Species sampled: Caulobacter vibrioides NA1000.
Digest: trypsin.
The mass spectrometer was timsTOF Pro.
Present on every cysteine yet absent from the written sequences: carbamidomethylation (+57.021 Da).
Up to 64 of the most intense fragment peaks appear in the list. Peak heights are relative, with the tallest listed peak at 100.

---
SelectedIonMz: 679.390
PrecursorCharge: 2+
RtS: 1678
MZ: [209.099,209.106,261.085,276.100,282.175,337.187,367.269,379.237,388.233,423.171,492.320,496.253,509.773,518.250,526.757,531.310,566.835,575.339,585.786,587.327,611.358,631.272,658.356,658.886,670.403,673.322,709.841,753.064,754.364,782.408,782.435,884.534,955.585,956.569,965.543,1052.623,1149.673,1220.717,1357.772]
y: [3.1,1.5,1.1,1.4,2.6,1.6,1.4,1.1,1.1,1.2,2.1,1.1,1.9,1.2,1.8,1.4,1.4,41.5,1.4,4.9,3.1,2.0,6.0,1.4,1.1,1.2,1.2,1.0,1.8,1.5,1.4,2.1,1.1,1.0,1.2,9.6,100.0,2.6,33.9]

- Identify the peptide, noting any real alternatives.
  HAPPALLAAQNVR (0.99)

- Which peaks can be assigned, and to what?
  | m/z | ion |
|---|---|
| 1149.673 | y11 |
| 575.339 | y11++ |
| 1357.772 | precursor |
| 1052.623 | y10 |
| 658.356 | y6 |
| 587.327 | b6 |
| 1220.717 | y12 |
| 884.534 | y8 |
| 492.320 | internal PPALL |
| 337.187 | internal APPA |
| 209.106 | b2 |
| 566.835 | y11-NH3++ |
| 388.233 | y3 |
| 955.585 | y9 |
| 379.237 | internal PPAL |